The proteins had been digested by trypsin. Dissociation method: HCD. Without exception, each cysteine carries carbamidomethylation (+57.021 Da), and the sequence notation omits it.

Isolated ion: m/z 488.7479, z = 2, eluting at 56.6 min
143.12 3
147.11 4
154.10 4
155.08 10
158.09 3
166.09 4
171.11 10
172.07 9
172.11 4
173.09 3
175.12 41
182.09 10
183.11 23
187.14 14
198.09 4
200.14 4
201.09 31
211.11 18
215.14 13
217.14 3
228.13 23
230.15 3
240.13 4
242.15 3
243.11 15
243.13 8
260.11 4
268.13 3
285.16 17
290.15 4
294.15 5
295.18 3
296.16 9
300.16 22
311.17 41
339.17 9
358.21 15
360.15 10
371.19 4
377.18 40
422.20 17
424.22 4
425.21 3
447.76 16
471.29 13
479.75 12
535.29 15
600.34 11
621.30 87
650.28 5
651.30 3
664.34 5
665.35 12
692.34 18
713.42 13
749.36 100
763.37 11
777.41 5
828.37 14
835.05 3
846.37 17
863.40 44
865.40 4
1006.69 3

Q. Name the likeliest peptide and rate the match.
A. LNGAMISDR
Estimated confidence: 99%

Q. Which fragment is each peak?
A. y1-NH3+ (158.09); internal-NG (172.07); y1+ (175.12); a2+ (200.14); b2-NH3+ (211.11); b2+ (228.13); internal-NGA (243.11); internal-GAM (260.11); b3-NH3+ (268.13); b3+ (285.16); y2+ (290.15); b4-NH3+ (339.17); y3-NH3+ (360.15); y3+ (377.18); y5+ (621.30); y6+ (692.34); y7+ (749.36); y8-NH3+ (846.37); y8+ (863.40)